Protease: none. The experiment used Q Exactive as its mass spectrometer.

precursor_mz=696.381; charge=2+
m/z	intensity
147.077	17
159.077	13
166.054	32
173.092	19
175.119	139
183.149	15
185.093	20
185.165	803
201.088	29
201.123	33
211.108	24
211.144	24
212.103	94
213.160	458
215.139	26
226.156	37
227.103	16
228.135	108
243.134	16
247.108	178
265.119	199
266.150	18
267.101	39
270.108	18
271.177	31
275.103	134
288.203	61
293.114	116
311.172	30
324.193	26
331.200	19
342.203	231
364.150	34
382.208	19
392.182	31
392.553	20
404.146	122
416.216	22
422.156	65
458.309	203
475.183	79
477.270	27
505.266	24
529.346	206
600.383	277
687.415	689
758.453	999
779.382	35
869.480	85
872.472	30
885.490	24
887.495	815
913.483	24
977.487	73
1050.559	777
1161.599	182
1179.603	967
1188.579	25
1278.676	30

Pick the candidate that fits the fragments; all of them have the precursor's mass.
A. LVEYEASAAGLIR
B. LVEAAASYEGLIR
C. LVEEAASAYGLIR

LVEYEASAAGLIR, choice A. The counts of b and y ions that match are 14 for A, 8 for B and 8 for C.

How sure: very strong
Fragment annotation:
* 758.453 = y8
* 1179.603 = y11
* 887.495 = y9
* 185.165 = a2
* 1050.559 = y10
* 687.415 = y7
* 213.160 = b2
* 600.383 = y6
* 342.203 = b3
* 529.346 = y5
* 458.309 = y4
* 265.119 = internal EY-CO
* 1161.599 = y11-H2O
* 175.119 = y1
* 275.103 = internal EY-H2O
* 404.146 = internal EYE-H2O
* 293.114 = internal EY
* 869.480 = y9-H2O
* 422.156 = internal EYE
* 288.203 = y2
* 364.150 = internal YEA
* 271.177 = y2-NH3
* 392.182 = internal VEY
* 1278.676 = y12
* 201.088 = internal EA
* 477.270 = a4
* 324.193 = b3-H2O
* 505.266 = b4
* 173.092 = internal EA-CO
* 159.077 = internal AS